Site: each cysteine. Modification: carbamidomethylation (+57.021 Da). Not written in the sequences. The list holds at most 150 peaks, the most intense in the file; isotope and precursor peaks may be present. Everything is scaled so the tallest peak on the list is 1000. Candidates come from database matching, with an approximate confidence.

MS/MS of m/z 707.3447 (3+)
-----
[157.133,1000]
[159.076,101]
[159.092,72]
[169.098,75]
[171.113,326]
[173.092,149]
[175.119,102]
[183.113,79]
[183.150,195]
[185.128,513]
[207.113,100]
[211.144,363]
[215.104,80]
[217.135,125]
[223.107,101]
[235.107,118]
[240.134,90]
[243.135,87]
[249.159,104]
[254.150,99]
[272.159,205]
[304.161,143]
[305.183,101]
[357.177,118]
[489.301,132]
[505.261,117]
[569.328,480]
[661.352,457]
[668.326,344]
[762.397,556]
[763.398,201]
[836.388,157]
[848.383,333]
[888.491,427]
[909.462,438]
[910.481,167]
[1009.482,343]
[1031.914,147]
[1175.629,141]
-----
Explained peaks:
y5	489.301
y7	661.352
y8	762.397
y9	909.462
b2	185.128
b3	272.159
b3-H2O	254.150
a2	157.133
EGVA internal	357.177
y8 isotope	763.398
Best match: AISADFEGVASYFTGDTGLAK - very likely, 90%
Mods: none
Chemical formula: C95H142N22O33
Calculated mass: 2119.0110 Da
Mass error: +0.6 ppm
Matched intensity: 42%
Neutral mass: 2119.012 Da

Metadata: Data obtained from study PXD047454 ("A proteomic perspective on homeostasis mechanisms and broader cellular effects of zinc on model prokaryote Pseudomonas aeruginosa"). The sample analysed here came from Pseudomonas aeruginosa PAO1. Sample conditions: material: cells; medium: M9 minimal medium; time: 16 h (mid-log phase). Cleaved with trypsin. The mass spectrometer used for acquisition was Q Exactive.